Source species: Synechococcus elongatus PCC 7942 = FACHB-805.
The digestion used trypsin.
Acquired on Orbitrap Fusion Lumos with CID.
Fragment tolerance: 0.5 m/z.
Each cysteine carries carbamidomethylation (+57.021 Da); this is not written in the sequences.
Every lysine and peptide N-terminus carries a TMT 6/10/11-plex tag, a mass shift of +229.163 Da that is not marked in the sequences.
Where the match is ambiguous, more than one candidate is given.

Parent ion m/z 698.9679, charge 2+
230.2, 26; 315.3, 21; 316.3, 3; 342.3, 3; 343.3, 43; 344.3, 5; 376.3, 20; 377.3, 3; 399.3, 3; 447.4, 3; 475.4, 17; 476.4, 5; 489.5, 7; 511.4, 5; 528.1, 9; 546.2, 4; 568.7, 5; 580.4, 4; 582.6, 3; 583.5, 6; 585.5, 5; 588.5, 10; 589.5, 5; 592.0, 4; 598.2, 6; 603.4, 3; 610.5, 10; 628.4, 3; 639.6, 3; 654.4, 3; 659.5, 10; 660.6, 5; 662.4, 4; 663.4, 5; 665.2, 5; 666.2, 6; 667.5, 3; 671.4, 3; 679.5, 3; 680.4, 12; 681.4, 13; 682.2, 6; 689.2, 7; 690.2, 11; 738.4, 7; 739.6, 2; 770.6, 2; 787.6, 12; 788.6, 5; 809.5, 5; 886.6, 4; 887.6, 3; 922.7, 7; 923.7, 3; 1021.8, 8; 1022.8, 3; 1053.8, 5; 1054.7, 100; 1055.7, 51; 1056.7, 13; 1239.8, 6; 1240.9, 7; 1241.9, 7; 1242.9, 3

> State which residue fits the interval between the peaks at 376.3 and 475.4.
A residue mass of 99.1, that of valine (V), matches the observed gap of 99.1.

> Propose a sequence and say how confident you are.
IPAVQAIVK (prob. 0.99)

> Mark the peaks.
1054.7 = y8; 1055.7 = y8 iso1; 343.3 = b1; 315.3 = a1; 376.3 = y1; 475.4 = y2; 787.6 = y5; 690.2 = parent-H2O++; 610.5 = b4; 659.5 = y4; 588.5 = y3; 528.1 = y8++; 1021.8 = b8; 922.7 = b7; 738.4 = b5; 660.6 = y4 iso1; 511.4 = b3; 788.6 = y5 iso1; 476.4 = y2 iso1; 809.5 = b6; 886.6 = y6; 923.7 = b7 iso1; 377.3 = y1 iso1; 1022.8 = b8 iso1; 887.6 = y6 iso1; 770.6 = y5-NH3; 739.6 = b5 iso1

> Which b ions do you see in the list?
b1, b3, b4, b5, b6, b7 and b8.

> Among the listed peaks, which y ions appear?
y1, y2, y3, y4, y5, y6 and y8.

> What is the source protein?
Chaperone protein dnaK2 (dnaK2, P50021), residues 340 to 348; the same sequence is also encoded elsewhere (other genes: 2).